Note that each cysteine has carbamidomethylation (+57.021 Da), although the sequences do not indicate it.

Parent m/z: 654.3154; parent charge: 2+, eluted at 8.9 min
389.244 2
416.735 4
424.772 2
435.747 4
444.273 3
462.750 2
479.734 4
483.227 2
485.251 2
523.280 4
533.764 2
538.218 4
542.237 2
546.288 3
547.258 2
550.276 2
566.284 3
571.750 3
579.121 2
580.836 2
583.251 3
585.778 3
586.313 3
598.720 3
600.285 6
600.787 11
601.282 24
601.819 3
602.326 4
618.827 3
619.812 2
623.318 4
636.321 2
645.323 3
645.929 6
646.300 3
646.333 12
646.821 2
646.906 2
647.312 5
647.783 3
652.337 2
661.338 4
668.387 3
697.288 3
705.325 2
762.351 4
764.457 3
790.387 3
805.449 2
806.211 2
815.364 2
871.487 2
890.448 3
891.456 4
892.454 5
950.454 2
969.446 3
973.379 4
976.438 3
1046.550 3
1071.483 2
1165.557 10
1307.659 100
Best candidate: AATSSKDEWQGK 90%
Molecular formula: C55H86N16O21 | Calculated monoisotopic mass: 1306.6153 Da | Share of listed intensity explained: 9% | Observed mass: 1306.616 Da
Peak identities: 1165.56 is y10, 647.31 is y5, 762.35 is y6, 976.44 is b9, 546.29 is b6, 890.45 is y7

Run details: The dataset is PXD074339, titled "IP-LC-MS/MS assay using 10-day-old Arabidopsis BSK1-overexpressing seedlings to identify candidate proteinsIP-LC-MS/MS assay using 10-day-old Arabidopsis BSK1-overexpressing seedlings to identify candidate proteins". The sample comes from Arabidopsis thaliana. Sample conditions: material: seedlings; time: 10 days; extract: anti-GFP immunoprecipitation. The digestion used trypsin. Tandem mass spectra were obtained on timsTOF Pro by means of CID fragmentation.